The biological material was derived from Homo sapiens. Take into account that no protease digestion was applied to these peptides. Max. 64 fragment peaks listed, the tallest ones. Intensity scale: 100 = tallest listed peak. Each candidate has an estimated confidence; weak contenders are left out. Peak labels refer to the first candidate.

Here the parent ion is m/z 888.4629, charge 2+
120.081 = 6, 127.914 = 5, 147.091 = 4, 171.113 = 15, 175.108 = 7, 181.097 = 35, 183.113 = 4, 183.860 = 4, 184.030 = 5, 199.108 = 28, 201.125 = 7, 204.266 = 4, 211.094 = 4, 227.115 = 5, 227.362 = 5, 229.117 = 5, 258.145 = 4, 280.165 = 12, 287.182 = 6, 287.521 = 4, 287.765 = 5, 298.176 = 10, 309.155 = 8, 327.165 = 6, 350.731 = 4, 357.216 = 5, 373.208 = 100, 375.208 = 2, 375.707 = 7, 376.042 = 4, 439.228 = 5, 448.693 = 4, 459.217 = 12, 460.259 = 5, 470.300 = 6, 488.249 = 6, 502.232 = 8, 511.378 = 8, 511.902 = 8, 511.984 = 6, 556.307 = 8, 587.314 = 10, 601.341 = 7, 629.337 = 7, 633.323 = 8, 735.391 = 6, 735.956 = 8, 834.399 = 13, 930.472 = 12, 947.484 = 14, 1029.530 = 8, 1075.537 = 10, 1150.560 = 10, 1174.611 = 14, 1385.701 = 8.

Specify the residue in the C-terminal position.
G = glycine.

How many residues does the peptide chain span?
It contains 17 residues.

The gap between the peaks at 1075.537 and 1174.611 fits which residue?
The gap comes to 99.074. The residue that fits is valine (V), residue mass 99.068.

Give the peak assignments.
373.208: y4 | 181.097: internal PT-H2O | 199.108: internal PT | 171.113: internal PT-CO | 1174.611: b11 | 947.484: b9 | 834.399: b8 | 280.165: internal PTV-H2O | 1075.537: b10 | 298.176: internal PTV | 633.323: b6 | 1385.701: b13-H2O | 502.232: b5-H2O | 309.155: internal TQP-H2O | 201.125: a2 | 175.108: y2 | 327.165: internal TQP | 120.081: F immonium | 229.117: b2 | 258.145: y3-H2O

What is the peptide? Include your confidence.
LDFGSLSNLQVTQPTVG (confident, 99%)

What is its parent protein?
Small ribosomal subunit protein eS17 (RPS17, P08708), residues 109 to 125.

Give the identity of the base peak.
The m/z 373.208 peak is y4, meaning the last 4 residues (PTVG), charge 1+.

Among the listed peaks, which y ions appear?
y2 and y4.

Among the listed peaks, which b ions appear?
b2, b6, b8, b9, b10 and b11.